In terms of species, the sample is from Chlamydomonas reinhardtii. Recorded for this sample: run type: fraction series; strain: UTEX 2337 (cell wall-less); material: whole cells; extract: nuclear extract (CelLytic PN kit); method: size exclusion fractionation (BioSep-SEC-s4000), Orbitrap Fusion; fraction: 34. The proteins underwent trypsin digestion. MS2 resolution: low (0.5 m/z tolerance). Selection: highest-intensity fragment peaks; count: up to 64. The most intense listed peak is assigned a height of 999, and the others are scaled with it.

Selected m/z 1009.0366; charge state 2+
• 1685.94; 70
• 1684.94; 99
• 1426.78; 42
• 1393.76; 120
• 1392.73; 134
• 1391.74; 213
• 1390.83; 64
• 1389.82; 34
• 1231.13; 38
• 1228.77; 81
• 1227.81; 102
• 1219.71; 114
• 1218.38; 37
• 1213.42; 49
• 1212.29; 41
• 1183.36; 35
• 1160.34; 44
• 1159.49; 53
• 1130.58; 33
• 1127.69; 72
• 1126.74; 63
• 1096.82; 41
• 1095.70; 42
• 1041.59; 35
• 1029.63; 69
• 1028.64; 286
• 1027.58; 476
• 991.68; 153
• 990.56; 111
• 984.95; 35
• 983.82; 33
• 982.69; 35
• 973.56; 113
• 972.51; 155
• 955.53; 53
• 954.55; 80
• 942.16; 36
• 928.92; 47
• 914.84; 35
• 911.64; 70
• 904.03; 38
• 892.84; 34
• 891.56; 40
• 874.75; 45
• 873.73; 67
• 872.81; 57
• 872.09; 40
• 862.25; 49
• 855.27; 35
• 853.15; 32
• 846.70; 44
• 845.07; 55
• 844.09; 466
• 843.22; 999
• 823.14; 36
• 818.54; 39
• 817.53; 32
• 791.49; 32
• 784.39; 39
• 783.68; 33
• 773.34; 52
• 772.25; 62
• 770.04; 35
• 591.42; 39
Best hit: AALVGGGTYTVPLTAADAAAAR
Assignment confidence: 90%
Could also be: none
Intensity explained: 26%
Protein's organism: Chlamydomonas reinhardtii
Neutral mass: 2016.059 Da
Order taken from the database: A1-T8, P12-L13, T14-R22
Fragment assignments:
1027.58: y11
1028.64: y11 13C
972.51: b11-H2O
973.56: b11-H2O 13C
990.56: b11
1227.81: y13
1228.77: y13 13C
1390.83: y14
1126.74: y12
891.56: b10
817.53: y9